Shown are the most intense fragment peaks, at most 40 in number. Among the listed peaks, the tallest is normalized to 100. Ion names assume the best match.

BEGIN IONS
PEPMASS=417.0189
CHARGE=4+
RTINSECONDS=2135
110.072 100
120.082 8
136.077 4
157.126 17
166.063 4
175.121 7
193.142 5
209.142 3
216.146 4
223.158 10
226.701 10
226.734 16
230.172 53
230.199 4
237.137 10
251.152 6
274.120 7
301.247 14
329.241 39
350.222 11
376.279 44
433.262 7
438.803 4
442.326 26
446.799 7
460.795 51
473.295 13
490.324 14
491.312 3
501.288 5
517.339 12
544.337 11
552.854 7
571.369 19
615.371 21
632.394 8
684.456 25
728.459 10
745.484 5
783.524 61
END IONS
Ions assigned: [(376.279, "y(1)"), (490.324, "y(2)"), (632.394, "y(4)"), (745.484, "y(5)"), (491.312, "y(7)++"), (329.241, "b(1)"), (442.326, "b(2)"), (571.369, "b(3)"), (684.456, "b(4)"), (783.524, "b(5)"), (460.795, "b(6)++"), (517.339, "b(7)++"), (552.854, "b(8)++"), (473.295, "y(2)-NH3"), (544.337, "y(3)-NH3"), (615.371, "y(4)-NH3"), (728.459, "y(5)-NH3"), (433.262, "y(6)-NH3++"), (301.247, "a(1)"), (209.142, "int. VH-CO"), (223.158, "int. HI-CO"), (237.137, "int. VH"), (251.152, "int. HI"), (350.222, "int. LVH"), (110.072, "imm(H)"), (230.172, "whole tag")]
Interpretation: (+229.16)-VLELVHIAANK(+229.16)
Probability correct: 99%
Mods: a TMT 6/10/11-plex tag on the N-terminus and a TMT 6/10/11-plex tag on K11 | Calculated mass: 1664.0391 Da | Precursor error: +4.4 ppm | Explained intensity: 85% | Order taken from the database: none

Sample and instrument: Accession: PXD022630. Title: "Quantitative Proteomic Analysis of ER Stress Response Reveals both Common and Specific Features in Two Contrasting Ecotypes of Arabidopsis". The sample is from Arabidopsis thaliana. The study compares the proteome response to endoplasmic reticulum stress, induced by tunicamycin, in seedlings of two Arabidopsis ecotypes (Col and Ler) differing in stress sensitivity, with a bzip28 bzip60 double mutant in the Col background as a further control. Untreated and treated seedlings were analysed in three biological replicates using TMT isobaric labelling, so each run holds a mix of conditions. Sample details: material: whole seedlings. Protease used: trypsin. Run on Q Exactive, fragmented with HCD.